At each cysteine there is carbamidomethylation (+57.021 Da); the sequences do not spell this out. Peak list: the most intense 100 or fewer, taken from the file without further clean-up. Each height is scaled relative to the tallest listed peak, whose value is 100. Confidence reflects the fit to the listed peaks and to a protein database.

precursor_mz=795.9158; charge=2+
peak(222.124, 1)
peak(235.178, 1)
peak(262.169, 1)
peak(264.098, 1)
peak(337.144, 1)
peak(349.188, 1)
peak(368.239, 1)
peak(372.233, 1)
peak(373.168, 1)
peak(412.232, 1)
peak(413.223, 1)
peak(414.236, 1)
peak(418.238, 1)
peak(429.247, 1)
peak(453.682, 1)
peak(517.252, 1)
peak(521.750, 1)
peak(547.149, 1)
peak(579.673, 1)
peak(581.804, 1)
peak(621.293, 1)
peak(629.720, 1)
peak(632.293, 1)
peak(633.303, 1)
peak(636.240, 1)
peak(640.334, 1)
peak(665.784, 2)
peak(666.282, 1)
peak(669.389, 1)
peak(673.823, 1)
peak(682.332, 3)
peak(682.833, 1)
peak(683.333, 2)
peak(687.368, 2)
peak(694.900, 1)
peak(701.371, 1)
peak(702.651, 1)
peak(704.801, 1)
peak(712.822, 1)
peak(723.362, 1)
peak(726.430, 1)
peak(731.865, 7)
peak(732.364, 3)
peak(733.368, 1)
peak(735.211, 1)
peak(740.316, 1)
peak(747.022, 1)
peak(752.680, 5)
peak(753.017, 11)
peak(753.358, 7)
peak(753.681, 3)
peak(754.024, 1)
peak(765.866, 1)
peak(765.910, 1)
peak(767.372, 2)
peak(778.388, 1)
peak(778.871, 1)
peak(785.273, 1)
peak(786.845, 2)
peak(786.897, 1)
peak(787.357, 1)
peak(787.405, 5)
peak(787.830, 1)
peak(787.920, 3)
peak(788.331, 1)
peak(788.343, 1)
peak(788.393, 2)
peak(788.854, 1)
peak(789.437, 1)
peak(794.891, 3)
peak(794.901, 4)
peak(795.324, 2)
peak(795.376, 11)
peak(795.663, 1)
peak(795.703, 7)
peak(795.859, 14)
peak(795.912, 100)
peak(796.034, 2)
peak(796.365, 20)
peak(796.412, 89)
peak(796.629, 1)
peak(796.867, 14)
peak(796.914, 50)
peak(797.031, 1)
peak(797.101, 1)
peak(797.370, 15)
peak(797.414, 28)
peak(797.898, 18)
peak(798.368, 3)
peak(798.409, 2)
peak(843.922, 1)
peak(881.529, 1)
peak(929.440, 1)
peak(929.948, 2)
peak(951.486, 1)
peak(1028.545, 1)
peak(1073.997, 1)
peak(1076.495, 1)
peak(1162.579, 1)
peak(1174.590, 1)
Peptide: KVSNPNALFSDDRK - secure
Mods: none; Explained intensity: 54%; Backbone bonds with an ion: 6 of 13; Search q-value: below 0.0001; Precursor neutral mass: 1589.817 Da; Residues the ladder does not order: S3-N4, P5-N6, A7-L8, F9-D11, D12-K14
Peak assignments: 418.238 is y3+, 429.247 is b4+, 581.804 is y10++, 640.334 is b6+, 673.823 is y12-NH3++, 682.332 is y12++, 682.833 is y12++ 13C, 683.333 is y12++ 13C2, 723.362 is y13-NH3++, 731.865 is y13++, 732.364 is y13++ 13C, 767.372 is y6+, 786.897 is precursor-H2O++, 787.405 is precursor-NH3++, 795.912 is precursor++, 796.412 is precursor++ 13C, 796.914 is precursor++ 13C2, 951.486 is y8+, 1162.579 is y10+

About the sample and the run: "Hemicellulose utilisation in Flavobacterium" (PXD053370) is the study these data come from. Sample source (organism): Flavobacterium sp. F52. Digestion protease: trypsin. The mass spectrometer used for acquisition was Orbitrap Fusion.